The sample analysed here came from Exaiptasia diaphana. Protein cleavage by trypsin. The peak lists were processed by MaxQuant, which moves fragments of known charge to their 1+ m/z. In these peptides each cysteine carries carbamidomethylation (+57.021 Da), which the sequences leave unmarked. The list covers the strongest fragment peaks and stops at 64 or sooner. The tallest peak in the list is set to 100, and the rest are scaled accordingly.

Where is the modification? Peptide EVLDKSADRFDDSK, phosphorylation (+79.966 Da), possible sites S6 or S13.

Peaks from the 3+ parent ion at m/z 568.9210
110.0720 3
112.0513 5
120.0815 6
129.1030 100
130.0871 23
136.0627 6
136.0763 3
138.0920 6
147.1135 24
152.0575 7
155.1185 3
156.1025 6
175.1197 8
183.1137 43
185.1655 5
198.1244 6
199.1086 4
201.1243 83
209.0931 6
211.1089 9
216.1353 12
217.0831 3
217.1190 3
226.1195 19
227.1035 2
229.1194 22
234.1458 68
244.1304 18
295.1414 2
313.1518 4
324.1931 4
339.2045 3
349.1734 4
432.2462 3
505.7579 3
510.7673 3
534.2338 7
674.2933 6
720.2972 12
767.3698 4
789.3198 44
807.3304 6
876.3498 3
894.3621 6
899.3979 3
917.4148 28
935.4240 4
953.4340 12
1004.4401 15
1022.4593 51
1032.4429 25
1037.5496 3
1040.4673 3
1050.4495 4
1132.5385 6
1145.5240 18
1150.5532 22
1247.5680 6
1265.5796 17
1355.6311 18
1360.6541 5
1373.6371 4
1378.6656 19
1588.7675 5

y2 at 234.1458, y6 at 767.3698 and y8 at 953.4340 can be explained by S6 but not by S13. Site: S6. Peptide: EVLDKS[Phospho]ADRFDDSK.

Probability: 99%
What each peak is: 120.0815 immonium F; 129.1030 y1-H2O; 130.0871 y1-NH3; 147.1135 y1; 201.1243 a2; 211.1089 b2-H2O; 216.1353 y2-H2O; 217.1190 y2-NH3; 229.1194 b2; 234.1458 y2; 244.1304 internal-DK; 324.1931 b3-H2O; 349.1734 y3; 534.2338 internal-DRFD; 767.3698 y6; 935.4240 y8-H2O; 953.4340 y8; 1022.4593 y9-H3PO4; 1150.5532 y10-H3PO4; 1265.5796 y11-H3PO4; 1373.6371 b12-H3PO4; 1378.6656 y12-H3PO4